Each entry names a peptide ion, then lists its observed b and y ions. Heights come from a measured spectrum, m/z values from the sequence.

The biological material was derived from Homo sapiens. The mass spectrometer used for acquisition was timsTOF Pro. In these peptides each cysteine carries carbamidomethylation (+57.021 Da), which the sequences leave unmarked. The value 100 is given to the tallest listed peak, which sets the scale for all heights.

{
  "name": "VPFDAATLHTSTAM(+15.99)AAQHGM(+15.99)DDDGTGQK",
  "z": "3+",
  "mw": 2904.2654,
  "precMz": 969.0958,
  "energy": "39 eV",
  "m_z": [490.262, 601.298, 605.289, 765.867, 815.430, 977.399, 1045.929, 1224.032, 1304.517],
  "ab": [55, 35, 85, 88, 43, 77, 100, 80, 37],
  "ann": ["y5", "b6", "y6", "b15²⁺", "b8", "y19²⁺", "y20²⁺", "y24²⁺", "y12"]
}

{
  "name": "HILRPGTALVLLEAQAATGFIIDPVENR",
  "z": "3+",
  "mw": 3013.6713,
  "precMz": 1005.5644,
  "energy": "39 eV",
  "m_z": [520.335, 529.827, 586.369, 614.326, 642.911, 666.351, 674.410, 707.432, 729.353, 742.951, 765.899, 842.437, 842.499, 878.017, 928.541, 955.521, 957.052, 1030.586, 1058.647, 1087.128, 1102.589, 1143.670, 1159.611, 1171.731, 1201.184, 1249.710, 1260.658, 1299.244, 1331.695, 1402.733, 1530.791, 1601.828, 1612.953],
  "ab": [63, 93, 82, 89, 100, 55, 82, 71, 26, 89, 46, 48, 71, 82, 58, 89, 6, 26, 57, 58, 6, 68, 43, 62, 87, 9, 28, 47, 6, 26, 14, 30, 23],
  "ann": ["b4", "b10²⁺", "b11²⁺", "y5", "b12²⁺", "y12²⁺", "b6", "b13²⁺", "y6", "b14²⁺", "y14²⁺", "y7", "b16²⁺", "b17²⁺", "b18²⁺", "y8", "b19²⁺", "b20²⁺", "b10", "b21²⁺", "y9", "b22²⁺", "y10", "b11", "b23²⁺", "b24²⁺", "y11", "b25²⁺", "y12", "y13", "y14", "y15", "b15"]
}

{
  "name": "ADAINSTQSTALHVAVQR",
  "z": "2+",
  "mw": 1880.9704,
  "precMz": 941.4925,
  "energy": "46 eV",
  "m_z": [303.178, 371.193, 402.246, 473.283, 572.267, 572.352, 709.410, 822.494, 888.406, 1081.611],
  "ab": [88, 38, 48, 100, 95, 54, 32, 72, 50, 50],
  "ann": ["y2", "b4", "y3", "y4", "b6", "y5", "y6", "y7", "b9", "y10"]
}

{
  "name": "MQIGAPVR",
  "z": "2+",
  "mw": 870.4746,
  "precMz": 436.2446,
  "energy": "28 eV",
  "m_z": [371.240, 373.190, 442.277, 499.299, 612.383, 697.370, 740.441],
  "ab": [49, 35, 94, 100, 78, 36, 26],
  "ann": ["y3", "b3", "y4", "y5", "y6", "b7", "y7"]
}

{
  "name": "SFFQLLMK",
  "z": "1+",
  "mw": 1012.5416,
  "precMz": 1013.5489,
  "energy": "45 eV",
  "m_z": [504.321, 510.235, 623.319, 736.403, 779.448, 867.443],
  "ab": [61, 100, 84, 63, 56, 37],
  "ann": ["y4", "b4", "b5", "b6", "y6", "b7"]
}

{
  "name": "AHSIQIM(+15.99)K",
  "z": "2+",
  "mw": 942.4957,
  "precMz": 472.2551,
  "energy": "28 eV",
  "m_z": [209.103, 294.148, 407.232, 535.291, 537.278, 648.375, 650.362, 735.407],
  "ab": [91, 80, 84, 73, 88, 49, 93, 100],
  "ann": ["b2", "y2", "y3", "y4", "b5", "y5", "b6", "y6"]
}

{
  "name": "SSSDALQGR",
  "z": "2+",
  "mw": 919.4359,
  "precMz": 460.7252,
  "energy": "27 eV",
  "m_z": [232.140, 360.199, 473.283, 544.320, 659.347, 746.332, 746.379, 833.411],
  "ab": [100, 99, 74, 62, 71, 44, 71, 60],
  "ann": ["y2", "y3", "y4", "y5", "y6", "b8", "y7", "y8"]
}

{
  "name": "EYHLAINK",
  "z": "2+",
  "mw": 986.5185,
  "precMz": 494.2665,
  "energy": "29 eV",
  "m_z": [261.156, 374.240, 430.172, 445.277, 543.256, 558.361, 614.293, 695.420, 727.377, 841.420, 858.483],
  "ab": [31, 23, 87, 56, 100, 79, 50, 82, 36, 36, 41],
  "ann": ["y2", "y3", "b3", "y4", "b4", "y5", "b5", "y6", "b6", "b7", "y7"]
}

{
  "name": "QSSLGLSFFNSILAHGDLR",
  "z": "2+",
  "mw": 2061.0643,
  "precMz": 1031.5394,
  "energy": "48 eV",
  "m_z": [288.203, 586.320, 597.310, 668.347, 781.432, 820.420, 967.488, 1389.727],
  "ab": [100, 75, 71, 64, 65, 53, 48, 20],
  "ann": ["y2", "b6", "y5", "y6", "y7", "b8", "b9", "y12"]
}

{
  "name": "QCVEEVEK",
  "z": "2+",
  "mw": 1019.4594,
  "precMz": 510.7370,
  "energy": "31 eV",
  "m_z": [276.155, 504.266, 633.309, 646.250, 732.377],
  "ab": [62, 41, 100, 27, 43],
  "ann": ["y2", "y4", "y5", "b5", "y6"]
}

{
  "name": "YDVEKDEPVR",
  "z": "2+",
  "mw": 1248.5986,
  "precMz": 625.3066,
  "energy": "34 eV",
  "m_z": [279.098, 500.283, 507.209, 615.310, 743.405, 750.330, 872.447, 971.516, 976.426, 1075.494],
  "ab": [80, 91, 54, 81, 74, 60, 100, 43, 86, 82],
  "ann": ["b2", "y4", "b4", "y5", "y6", "b6", "y7", "y8", "b8", "b9"]
}